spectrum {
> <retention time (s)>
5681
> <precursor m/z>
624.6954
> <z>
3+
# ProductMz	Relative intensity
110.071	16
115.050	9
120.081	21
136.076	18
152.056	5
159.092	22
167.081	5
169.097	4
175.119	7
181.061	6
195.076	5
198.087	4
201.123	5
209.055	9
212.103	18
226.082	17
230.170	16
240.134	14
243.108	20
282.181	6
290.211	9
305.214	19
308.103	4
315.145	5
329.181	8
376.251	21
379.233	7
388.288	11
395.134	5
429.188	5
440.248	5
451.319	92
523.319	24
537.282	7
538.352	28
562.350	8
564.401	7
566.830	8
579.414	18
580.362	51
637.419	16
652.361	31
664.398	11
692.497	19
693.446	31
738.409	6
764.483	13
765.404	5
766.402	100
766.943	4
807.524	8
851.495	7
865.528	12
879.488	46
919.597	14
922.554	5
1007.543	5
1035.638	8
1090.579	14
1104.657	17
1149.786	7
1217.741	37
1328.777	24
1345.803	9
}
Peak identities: 120.081 [imm. F], 305.214 [tag ion], 376.251 [b1], 451.319 [y1], 523.319 [b2], 562.350 [y2-H2O], 580.362 [y2], 652.361 [b3], 693.446 [y3], 738.409 [a4], 764.483 [y4], 766.402 [b4], 851.495 [a5], 865.528 [y5], 879.488 [b5], 1007.543 [b6], 1090.579 [b7-H2O]
Top hit: (tmtpro)-AFENLQTAIEK(tmtpro) (high)
Modifications: a TMTpro tag on the N-terminus and a TMTpro tag on K11
Error: -0.3 ppm
Explained intensity: 49%
Bonds covered: 10 of 10
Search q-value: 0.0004
Protein: Protein associated with LIN7 2, MAGUK p55 family member (Pals2, B5DFE0)
Taxon: Rattus norvegicus

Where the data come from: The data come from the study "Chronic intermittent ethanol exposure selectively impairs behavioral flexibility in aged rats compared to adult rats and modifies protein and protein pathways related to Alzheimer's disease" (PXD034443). The sample was taken from Rattus norvegicus. Conditions of this sample: material: hippocampus; time: young adult (8 weeks old at start); extract: phosphopeptide enrichment; tmt mix: ethanol gavage and water gavage rats; fraction: 10. Proteins were proteolysed with trypsin. Spectrometer: Q Exactive HF.